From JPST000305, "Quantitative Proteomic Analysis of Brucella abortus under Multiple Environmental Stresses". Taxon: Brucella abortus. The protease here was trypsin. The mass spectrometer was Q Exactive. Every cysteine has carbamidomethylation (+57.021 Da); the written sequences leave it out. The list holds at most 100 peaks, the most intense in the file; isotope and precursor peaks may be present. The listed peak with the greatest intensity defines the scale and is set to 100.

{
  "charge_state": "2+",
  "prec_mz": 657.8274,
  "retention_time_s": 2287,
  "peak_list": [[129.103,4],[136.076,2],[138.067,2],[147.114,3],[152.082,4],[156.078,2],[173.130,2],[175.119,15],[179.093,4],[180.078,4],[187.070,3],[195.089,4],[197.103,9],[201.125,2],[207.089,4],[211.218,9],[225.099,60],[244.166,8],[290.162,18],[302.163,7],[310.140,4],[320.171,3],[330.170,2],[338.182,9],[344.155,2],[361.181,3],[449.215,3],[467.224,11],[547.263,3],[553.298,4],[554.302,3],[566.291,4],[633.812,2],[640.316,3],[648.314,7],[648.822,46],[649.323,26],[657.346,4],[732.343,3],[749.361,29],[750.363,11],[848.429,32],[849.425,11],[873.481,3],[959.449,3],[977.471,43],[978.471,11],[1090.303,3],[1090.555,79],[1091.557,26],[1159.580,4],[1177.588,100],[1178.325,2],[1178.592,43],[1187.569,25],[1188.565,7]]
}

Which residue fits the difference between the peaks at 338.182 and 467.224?
The gap amounts to 129.042; the matching residue is glutamate (E) at residue mass 129.043.

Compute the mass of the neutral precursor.
The neutral mass is 1313.640 Da, from (m/z − 1.00728) × 2.

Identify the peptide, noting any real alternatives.
1. HSLEVTTWGER	secure

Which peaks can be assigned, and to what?
173.130,SL-CO internal
175.119,y_1
197.103,a_2
201.125,SL internal
207.089,b_2-H2O
225.099,b_2
320.171,b_3-H2O
338.182,b_3
344.155,y_3-NH3
361.181,y_3
449.215,b_4-H2O
467.224,b_4
547.263,y_4
566.291,b_5
648.314,y_5
648.822,precursor-H2O^2
649.323,precursor-H2O^2+i
749.361,y_6
750.363,y_6+i
848.429,y_7
849.425,y_7+i
977.471,y_8
978.471,y_8+i
1090.555,y_9
1091.557,y_9+i
1159.580,y_10-H2O
1177.588,y_10
1178.592,y_10+i